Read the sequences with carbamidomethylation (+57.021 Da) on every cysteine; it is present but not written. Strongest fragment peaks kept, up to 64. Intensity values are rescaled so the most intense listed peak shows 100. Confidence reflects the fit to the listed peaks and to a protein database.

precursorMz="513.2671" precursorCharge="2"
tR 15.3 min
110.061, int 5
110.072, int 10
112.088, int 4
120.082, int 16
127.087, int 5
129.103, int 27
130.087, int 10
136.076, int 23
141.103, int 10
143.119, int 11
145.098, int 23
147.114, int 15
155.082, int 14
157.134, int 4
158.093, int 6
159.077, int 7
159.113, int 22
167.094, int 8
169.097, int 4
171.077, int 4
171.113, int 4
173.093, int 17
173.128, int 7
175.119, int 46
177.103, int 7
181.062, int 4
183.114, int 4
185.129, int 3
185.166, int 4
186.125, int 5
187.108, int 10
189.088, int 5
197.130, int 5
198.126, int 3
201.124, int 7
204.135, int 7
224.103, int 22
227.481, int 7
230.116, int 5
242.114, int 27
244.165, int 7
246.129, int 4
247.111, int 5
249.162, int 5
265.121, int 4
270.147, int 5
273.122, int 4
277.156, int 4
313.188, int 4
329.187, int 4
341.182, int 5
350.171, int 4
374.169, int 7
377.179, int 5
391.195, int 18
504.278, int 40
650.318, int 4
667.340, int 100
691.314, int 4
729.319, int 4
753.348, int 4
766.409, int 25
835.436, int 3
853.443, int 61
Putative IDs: {"ATSVYLTDR": "near certain"}
Modifications: none
Theoretical neutral mass: 1024.5189 Da
Error: +0.7 ppm
Intensity explained: 64%
Backbone bonds with an ion: 6 of 8
Order not fixed by the main ion series: A1-T2, T7-D8
Explained peaks: 667.34 is y5 | 853.44 is y7 | 175.12 is y1 | 504.28 is y4 | 242.11 is b3-18 | 766.41 is y6 | 145.10 is a2 | 136.08 is Y immonium | 159.11 is internal SV-28 | 391.20 is y3 | 173.09 is b2 | 155.08 is b2-18 | 187.11 is internal SV | 374.17 is y3-17 | 158.09 is y1-17 | 341.18 is b4-18 | 249.16 is internal YL-28 | 189.09 is internal TS | 171.08 is internal TS-18 | 169.10 is internal SV-18 | 273.12 is y2-17 | 277.16 is internal YL | 112.09 is R-17 immonium | 650.32 is y5-17 | 350.17 is internal SVY | 835.44 is y7-18

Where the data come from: The peptides come from proteins digested with trypsin. Tandem mass spectra were obtained on Q Exactive HF by means of HCD fragmentation.